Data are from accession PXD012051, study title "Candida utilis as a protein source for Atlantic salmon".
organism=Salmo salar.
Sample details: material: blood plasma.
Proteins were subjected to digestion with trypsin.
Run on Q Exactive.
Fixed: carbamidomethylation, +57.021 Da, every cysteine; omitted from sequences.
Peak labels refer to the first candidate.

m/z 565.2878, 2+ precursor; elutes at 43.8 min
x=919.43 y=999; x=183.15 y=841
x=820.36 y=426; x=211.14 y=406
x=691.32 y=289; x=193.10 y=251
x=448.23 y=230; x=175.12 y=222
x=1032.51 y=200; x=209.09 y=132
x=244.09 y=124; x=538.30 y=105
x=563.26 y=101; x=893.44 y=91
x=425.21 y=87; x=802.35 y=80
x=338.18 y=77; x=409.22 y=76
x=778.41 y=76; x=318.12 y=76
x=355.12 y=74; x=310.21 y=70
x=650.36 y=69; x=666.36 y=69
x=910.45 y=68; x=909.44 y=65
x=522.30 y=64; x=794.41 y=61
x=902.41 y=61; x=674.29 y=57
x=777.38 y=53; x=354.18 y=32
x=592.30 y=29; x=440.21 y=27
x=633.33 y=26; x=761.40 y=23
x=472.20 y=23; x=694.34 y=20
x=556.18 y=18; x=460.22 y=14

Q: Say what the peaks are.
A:
175.12  y(1)
448.23  y(3)
563.26  y(4)
691.32  y(5)
820.36  y(6)
919.43  y(7)
460.22  y(7)^2
1032.51  y(8)
211.14  b(2)
310.21  b(3)
318.12  y(2)-NH3
674.29  y(5)-NH3
802.35  y(6)-H2O
902.41  y(7)-NH3
183.15  a(2)
244.09  internal-QD
472.20  internal-VEQD

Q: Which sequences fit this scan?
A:
- PIVEQDICR - 99%

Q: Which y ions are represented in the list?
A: y1, y3, y4, y5, y6, y7 and y8.

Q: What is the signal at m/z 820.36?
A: You are looking at y(6) at m/z 820.36, which corresponds to the last 6 residues (EQDICR), charge 1+.

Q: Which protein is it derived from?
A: Prothrombin (LOC106561958, A0A1S3KUC3), residues 525 to 533 (other genes whose proteins hold it: 1).

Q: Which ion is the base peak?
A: At m/z 919.43: y(7), corresponding to the last 7 residues (VEQDICR), charge 1+.